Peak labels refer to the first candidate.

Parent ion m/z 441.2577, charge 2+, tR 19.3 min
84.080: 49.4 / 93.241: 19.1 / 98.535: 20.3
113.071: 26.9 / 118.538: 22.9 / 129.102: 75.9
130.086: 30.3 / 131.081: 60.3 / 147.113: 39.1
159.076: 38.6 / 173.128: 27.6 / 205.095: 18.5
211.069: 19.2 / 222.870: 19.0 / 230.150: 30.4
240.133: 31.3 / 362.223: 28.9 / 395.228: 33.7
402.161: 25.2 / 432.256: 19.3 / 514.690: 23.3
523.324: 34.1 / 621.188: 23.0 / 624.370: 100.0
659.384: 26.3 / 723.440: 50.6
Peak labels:
ion	m/z
y1 +K	147.11
y3 +TF	395.23
y4 +K	523.32
y5 +T	624.37
y6 +V	723.44
y6++	362.22
b2 +GT	159.08
y1-H2O	129.10
y1-NH3	130.09
b3-H2O	240.13
a2	131.08
a3	230.15
p-H2O++	432.26
K-NH3 immonium	84.08
Proposed sequence: GTVTKTFK
P(correct): 0.99
Mods: none; Intensity explained: 70%; Neutral mass: 880.501 Da; Residues the ladder does not order: G1-T2, T6-F7

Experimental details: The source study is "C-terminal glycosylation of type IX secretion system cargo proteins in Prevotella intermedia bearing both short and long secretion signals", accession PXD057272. The sample material stems from Prevotella intermedia ATCC 25611 = DSM 20706. The sample: strain: ATCC 25611; medium: brain-heart infusion and tryptic soy broth with hemin, vitamin K and cysteine; time: 24 h growth. Digest: trypsin. Note that the instrument was Orbitrap Fusion Lumos.